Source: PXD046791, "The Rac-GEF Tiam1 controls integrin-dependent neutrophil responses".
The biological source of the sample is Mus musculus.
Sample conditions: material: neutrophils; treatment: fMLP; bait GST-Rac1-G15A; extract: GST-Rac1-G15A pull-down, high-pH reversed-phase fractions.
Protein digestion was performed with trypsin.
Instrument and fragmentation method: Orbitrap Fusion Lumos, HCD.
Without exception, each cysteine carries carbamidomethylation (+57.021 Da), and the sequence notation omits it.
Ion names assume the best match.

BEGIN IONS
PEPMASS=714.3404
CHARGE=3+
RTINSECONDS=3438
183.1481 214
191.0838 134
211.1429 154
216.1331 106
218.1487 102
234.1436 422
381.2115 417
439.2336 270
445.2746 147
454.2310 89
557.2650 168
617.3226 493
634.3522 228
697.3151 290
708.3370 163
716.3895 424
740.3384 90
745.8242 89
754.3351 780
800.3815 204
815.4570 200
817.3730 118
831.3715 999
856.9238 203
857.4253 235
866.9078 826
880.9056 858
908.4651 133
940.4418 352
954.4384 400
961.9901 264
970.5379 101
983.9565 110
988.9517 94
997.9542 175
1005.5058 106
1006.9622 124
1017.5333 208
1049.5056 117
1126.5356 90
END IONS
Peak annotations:
y2	234.1436
y3	381.2115
y6	634.3522
b5	557.2650
b10 2+	697.3151
b11 2+	754.3351
b13 2+	831.3715
b14 2+	880.9056
b15 2+	954.4384
b16 2+	997.9542
y2-H2O	216.1331
y6-NH3	617.3226
b11-NH3 2+	745.8242
b16-H2O 2+	988.9517
prec-H2O 3+	708.3370
Candidate: LRDGDRFW(+31.99)WENPGVFSK (prob. 20%); else LRDGDRFWW(+31.99)ENPGVFSK (prob. 20%)